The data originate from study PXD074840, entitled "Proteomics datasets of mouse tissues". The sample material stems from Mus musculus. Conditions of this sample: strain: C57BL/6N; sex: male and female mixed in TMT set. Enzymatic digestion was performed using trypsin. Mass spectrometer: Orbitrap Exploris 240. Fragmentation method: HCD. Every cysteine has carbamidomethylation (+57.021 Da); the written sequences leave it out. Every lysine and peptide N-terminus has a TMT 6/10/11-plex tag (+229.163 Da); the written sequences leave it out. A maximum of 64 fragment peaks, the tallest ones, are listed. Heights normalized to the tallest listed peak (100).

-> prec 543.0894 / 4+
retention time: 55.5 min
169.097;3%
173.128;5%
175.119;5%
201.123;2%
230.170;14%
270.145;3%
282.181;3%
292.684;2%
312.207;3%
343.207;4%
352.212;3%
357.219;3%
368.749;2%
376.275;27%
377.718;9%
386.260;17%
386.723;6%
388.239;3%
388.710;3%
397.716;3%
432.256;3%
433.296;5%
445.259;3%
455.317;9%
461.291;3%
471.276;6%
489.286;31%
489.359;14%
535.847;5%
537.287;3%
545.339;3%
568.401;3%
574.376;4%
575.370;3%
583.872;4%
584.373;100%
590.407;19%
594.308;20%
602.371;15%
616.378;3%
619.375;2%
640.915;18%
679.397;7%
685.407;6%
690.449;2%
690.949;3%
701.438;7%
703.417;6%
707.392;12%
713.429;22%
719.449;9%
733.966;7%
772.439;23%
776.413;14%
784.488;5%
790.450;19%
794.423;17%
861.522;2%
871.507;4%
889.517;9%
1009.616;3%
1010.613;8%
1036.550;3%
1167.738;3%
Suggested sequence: GTTITSVLPKPALVASR (99%)
Mods: only the fixed ones
Calculated monoisotopic mass: 2168.3298 Da
Precursor mass error: -0.6 ppm
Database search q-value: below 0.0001
Neutral mass: 2168.328 Da
Residues whose order the peaks leave open: G1-T2, V14-S16
Peak identities: y1 175.119; y4 432.256; y5 545.339; y6 616.378; y7 713.429; y7^2 357.219; y8^2 535.847; y9 1167.738; y9^2 584.373; y10^2 640.915; y11^2 690.449; y12^2 733.966; y13^2 784.488; b2 388.239; b3 489.286; b4 602.371; b5 703.417; b6 790.450; b7 889.517; y9-18^2 575.370; b3-18 471.276; b5-18 685.407; b6-18 772.439; b7-18 871.507; a3 461.291; a4 574.376; a7 861.522; int PA 169.097; int PAL 282.181; int PK 455.317; int LPK 568.401; intact tag 230.170; y11^2 13C 690.949
Apparently also in the isolation window: GYSGISLETLK/3 at m/z 542.65, with y1 376.275; y2 489.359; b3 537.287; y3 590.407; b4 594.308; b5 707.392; y4 719.449; b6 794.423; b8 1036.550